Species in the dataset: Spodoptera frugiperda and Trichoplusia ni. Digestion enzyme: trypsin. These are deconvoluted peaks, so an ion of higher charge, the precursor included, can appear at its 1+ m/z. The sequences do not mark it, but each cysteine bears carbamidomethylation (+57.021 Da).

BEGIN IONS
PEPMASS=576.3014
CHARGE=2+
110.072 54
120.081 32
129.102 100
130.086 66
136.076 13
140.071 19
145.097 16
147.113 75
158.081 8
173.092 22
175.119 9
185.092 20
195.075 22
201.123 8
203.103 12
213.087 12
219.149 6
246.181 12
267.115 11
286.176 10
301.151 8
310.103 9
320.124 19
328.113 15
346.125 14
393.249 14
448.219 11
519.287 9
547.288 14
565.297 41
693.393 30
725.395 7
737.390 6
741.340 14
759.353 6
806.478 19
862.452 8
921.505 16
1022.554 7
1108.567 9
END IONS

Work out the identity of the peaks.
imm(F) (120.081), y_1-H2O (129.102), y_1-NH3 (130.086), y_1 (147.113), a_2 (203.103), b_2-H2O (213.087), y_2 (246.181), internal KGD (301.151), internal GDF (320.124), b_3-H2O (328.113), b_3 (346.125), y_3 (393.249), internal KGDF (448.219), y_5-H2O (547.288), y_5 (565.297), y_6 (693.393), b_7-H2O (741.340), b_7 (759.353), y_7 (806.478), y_8 (921.505), y_9 (1022.554)

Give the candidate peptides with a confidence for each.
ETDLKGDFVK - 99%

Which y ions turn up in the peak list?
y1, y2, y3, y5, y6, y7, y8 and y9.